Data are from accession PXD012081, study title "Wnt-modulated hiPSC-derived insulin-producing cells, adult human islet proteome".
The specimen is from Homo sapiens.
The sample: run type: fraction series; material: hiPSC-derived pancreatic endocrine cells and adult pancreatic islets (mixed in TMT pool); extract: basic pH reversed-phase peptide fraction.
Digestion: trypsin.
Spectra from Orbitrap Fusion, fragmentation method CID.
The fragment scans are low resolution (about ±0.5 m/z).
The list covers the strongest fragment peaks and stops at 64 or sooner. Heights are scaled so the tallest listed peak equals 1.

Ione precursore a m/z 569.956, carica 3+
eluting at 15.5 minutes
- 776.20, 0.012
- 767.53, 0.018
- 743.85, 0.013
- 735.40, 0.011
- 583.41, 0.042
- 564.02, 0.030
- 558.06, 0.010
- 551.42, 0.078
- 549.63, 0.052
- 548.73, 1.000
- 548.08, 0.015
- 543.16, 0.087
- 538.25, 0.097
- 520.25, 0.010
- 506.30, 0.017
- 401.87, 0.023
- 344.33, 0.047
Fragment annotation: 344.33 [y5++] | 401.87 [y6++] | 543.16 [b3] | 564.02 [precursor-H2O+++] | 583.41 [y9++]
Ranked matches:
1) [+229.1629]-VVDSM[+15.9949]EDEVQRR (90%)
Formula: C66[13C]4H119N20[15N]O26S
Calculated mass: 1706.8460 Da
Intensity explained: 15%
Backbone bonds with an ion: 3 of 11
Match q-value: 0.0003
Protein: Phenylalanine--tRNA ligase alpha subunit (FARSA, Q9Y285)
Residues: 128-139
Measured neutral mass: 1706.846 Da
Residues whose order the peaks leave open: V1-D3, S4-E6, E8-R12